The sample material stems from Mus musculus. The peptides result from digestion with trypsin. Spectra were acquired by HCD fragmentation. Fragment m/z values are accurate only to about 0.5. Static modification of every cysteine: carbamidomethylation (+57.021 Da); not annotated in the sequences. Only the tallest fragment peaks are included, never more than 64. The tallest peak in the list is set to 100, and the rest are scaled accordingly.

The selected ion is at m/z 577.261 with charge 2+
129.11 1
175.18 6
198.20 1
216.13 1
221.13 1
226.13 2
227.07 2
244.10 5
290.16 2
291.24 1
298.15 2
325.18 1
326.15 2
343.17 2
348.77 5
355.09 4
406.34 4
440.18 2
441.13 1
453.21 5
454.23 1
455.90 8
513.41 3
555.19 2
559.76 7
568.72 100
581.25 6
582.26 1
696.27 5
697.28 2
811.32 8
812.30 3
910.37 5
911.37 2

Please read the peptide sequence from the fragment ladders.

The neutral mass calculated from the precursor m/z 577.261 and charge 2+ is 1152.507 Da.

y-ion ladder, read starting at the C-terminus, from H2O plus a proton (19.018):
y1 175.18: +156.16 = R
y2 290.16: +114.98 = D
y3 453.21: +163.05 = Y
y4 581.25: +128.04 = K/Q
y5 696.27: +115.02 = D
y6 811.32: +115.05 = D
y7 910.37: +99.05 = V
Delta (MH+ - last y): 243.14 = tentatively D + K/Q, or E + N, or G + W, or R + S, order unknown

Putting the steps together: {243.14}VDD(K/Q)YDR. This is not a full sequence.

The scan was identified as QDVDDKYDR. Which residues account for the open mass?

QD accounts for the 243.14 gap (calc. 243.086).
Total: 1152.505 Da calculated, 1152.507 Da from the precursor.

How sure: near certain, 99%
Explained peaks: 568.72 is precursor-H2O++, 811.32 is y6+, 455.90 is y7++, 175.18 is y1+, 581.25 is y4+, 453.21 is y3+, 348.77 is y5++, 696.27 is y5+, 244.10 is b2+, 910.37 is y7+, 406.34 is y6++, 513.41 is y8++, 812.30 is y6+ iso1, 226.13 is b2-H2O+, 911.37 is y7+ iso1, 697.28 is y5+ iso1, 326.15 is b3-NH3+, 440.18 is b4-H2O+, 290.16 is y2+, 582.26 is y4+ iso1, 454.23 is y3+ iso1